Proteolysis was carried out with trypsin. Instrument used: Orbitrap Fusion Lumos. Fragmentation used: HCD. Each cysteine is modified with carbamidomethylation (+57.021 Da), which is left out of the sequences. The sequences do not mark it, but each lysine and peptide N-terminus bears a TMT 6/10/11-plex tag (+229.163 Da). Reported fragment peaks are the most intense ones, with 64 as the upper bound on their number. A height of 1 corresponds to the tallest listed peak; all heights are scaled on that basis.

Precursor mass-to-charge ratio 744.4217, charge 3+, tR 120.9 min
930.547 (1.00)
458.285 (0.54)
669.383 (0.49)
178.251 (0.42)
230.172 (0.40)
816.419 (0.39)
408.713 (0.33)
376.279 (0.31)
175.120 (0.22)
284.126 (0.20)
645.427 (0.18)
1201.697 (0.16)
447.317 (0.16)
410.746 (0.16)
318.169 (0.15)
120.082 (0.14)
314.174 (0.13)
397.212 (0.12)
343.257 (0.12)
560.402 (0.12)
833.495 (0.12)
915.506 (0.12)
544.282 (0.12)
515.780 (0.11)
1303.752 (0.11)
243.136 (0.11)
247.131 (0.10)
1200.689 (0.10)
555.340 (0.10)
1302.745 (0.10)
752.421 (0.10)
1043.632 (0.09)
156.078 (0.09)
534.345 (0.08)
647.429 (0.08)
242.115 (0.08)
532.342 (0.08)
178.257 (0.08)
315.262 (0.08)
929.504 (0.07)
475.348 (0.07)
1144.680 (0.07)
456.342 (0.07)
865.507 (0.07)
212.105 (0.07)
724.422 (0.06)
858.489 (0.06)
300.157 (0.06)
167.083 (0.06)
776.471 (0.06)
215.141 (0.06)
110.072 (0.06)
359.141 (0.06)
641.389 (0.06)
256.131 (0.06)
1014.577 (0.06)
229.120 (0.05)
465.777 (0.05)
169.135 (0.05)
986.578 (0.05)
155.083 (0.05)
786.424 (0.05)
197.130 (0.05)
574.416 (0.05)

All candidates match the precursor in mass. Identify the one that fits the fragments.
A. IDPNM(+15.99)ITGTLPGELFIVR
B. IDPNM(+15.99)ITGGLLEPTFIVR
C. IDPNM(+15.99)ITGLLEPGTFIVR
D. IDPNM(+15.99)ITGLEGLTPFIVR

Candidate A.

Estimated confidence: 99%
Identified fragments: {"120.08": "Imm-F", "155.08": "internal PG", "175.12": "y1", "197.13": "internal IT-H2O", "212.11": "internal PN", "215.14": "internal IT", "230.17": "whole tag", "243.14": "internal EL", "284.13": "internal PGE", "300.16": "internal GEL", "315.26": "a1", "343.26": "b1", "359.14": "internal PNM(+15.99)", "397.21": "internal LPGE", "458.29": "b2", "465.78": "y8 2+", "534.35": "y4", "544.28": "internal PGELF", "555.34": "b3", "641.39": "a4", "647.43": "y5", "669.38": "b4", "752.42": "b5-CH4SO", "776.47": "y6", "816.42": "b5", "833.50": "y7", "865.51": "b6-CH4SO", "929.50": "b6", "930.55": "y8", "1043.63": "y9", "1144.68": "y10", "1201.70": "y11", "1302.75": "y12", "1303.75": "y12 isotope"}